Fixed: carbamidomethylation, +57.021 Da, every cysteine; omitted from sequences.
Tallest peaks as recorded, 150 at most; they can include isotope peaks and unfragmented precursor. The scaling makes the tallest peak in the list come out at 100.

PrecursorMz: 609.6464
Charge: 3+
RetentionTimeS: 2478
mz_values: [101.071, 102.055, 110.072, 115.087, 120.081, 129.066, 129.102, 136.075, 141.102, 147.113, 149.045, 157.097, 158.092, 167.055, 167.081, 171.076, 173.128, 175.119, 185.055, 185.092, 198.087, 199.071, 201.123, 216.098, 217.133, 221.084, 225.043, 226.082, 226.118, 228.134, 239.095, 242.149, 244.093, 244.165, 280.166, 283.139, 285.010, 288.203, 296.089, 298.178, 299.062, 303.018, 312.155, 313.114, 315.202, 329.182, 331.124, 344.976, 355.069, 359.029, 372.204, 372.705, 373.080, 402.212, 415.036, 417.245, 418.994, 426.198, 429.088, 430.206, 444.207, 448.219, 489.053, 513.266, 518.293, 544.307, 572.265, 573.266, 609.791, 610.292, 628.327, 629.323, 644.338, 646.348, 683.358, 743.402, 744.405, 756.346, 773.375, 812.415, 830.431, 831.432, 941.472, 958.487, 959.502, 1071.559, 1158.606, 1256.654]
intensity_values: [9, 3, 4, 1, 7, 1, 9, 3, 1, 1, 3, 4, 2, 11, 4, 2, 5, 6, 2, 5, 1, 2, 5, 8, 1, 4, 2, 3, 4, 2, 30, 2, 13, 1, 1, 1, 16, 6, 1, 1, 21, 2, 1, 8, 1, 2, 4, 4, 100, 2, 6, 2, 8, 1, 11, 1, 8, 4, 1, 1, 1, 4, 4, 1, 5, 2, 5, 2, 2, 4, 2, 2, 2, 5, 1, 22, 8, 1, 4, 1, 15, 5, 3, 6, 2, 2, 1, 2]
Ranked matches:
* NESLQPSLQSPQTELR [99%]
Calculated mass: 1825.9170 Da | Mass error: +0.2 ppm | Backbone bonds with an ion: 14 of 15 | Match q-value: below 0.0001 | Protein match: Kelch-like protein 22 (KLHL22, Q53GT1) | Taxon: Homo sapiens | Order not fixed by the main ion series: N1-E2
Ions assigned: 101.071 imm(Q), 102.055 imm(E), 158.092 y1-NH3, 175.119 y1, 216.098 a2, 226.082 b2-H2O, 244.093 b2, 288.203 y2, 313.114 b3-H2O, 329.182 int SLQ, 331.124 b3, 372.204 y6²⁺, 372.705 y6²⁺ iso1, 417.245 y3, 426.198 b4-H2O, 444.207 b4, 513.266 int PSLQS, 518.293 y4, 572.265 b5, 573.266 b5 iso1, 628.327 y11²⁺, 629.323 y5-NH3, 646.348 y5, 683.358 y12-H2O²⁺, 743.402 y6, 744.405 y6 iso1, 756.346 b7, 812.415 y7-H2O, 830.431 y7, 831.432 y7 iso1, 941.472 y8-NH3, 958.487 y8, 1071.559 y9, 1158.606 y10

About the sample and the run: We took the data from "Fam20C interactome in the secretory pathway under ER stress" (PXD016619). Organism: Homo sapiens. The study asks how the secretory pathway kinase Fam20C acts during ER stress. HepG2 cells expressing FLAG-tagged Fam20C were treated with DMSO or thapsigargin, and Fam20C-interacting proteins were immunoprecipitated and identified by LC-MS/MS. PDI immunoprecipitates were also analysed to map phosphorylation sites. Conditions of this sample: strain: HepG2; material: cells; genotype: FLAG-tagged Fam20C overexpression; extract: anti-FLAG immunoprecipitation, in-gel digest. Protein digestion was performed with trypsin. The measurements used Q Exactive as the mass spectrometer and HCD for fragmentation.